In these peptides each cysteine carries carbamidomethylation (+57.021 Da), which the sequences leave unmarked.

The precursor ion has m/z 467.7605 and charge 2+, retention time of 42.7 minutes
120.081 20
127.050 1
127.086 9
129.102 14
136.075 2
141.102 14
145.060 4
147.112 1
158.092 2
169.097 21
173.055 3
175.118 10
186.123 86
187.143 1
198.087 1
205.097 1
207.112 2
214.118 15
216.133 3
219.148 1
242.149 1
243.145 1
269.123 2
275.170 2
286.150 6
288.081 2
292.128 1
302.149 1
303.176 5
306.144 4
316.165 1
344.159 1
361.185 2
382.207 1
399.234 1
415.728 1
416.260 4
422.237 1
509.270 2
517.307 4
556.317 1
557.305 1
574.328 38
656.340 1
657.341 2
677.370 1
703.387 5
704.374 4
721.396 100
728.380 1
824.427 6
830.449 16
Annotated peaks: {"y1 +R": 175.12, "y2 +Q": 303.18, "y3 +L": 416.26, "y4 +T": 517.31, "y5 +G": 574.33, "y6 +F": 721.40, "b2 +NV": 214.12, "b3 +F": 361.19, "y1-17": 158.09, "y2-17": 286.15, "y3-17": 399.23, "y5-18": 556.32, "y5-17": 557.31, "y6-18": 703.39, "y6-17": 704.37, "b3-17": 344.16, "a2": 186.12, "int. FG": 205.10, "int. LQ": 242.15, "int. FGT": 306.14, "F immonium": 120.08}
Possible sequences:
1. NVFGTLQR (confidence 0.99)
Elemental formula: C41H67N13O12
Monoisotopic mass: 933.5032 Da
Backbone bonds with an ion: 6 of 7
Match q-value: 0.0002

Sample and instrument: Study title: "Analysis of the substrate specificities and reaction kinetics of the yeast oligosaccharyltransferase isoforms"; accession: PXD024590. The sample material stems from Saccharomyces cerevisiae. Conditions of this sample: strain: BY4742 derivative; material: purified oligosaccharyltransferase complex; genotype: OST3 complex only (ost6 deletion, OST3 overexpression, OST4-1D4 tag); extract: tryptic peptides, EndoH deglycosylated. Enzyme: trypsin. The instrument in this experiment was Q Exactive; ions were fragmented by HCD.